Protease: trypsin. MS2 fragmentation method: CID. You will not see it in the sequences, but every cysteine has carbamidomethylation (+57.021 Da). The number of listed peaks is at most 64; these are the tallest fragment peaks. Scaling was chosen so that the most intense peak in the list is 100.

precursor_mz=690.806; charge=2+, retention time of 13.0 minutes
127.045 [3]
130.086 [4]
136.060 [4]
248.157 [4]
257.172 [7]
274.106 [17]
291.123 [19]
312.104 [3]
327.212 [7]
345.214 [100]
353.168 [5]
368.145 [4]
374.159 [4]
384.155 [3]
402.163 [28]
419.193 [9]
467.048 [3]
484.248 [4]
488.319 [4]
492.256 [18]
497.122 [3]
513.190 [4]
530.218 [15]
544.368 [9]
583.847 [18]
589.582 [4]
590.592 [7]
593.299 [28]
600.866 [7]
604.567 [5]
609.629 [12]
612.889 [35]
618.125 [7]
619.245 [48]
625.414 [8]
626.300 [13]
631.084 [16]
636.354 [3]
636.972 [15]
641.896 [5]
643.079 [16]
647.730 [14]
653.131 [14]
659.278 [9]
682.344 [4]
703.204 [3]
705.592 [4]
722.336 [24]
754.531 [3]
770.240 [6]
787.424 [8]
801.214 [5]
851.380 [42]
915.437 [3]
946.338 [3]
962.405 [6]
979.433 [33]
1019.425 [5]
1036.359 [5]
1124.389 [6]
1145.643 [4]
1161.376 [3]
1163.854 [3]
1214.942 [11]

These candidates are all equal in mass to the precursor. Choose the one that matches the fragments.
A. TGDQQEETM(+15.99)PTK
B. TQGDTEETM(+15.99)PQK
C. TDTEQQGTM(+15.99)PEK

Best fit: A
Matching the b and y ions to the spectrum gives 10 for A, 2 for B and 0 for C.

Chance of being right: 99%
Fragment annotation: 248.157 y2; 345.214 y3; 492.256 y4; 593.299 y5; 722.336 y6; 851.380 y7; 979.433 y8; 274.106 b3; 402.163 b4; 530.218 b5; 130.086 y1-17; 915.437 y8-64; 962.405 y8-17; 384.155 b4-18; 513.190 b5-17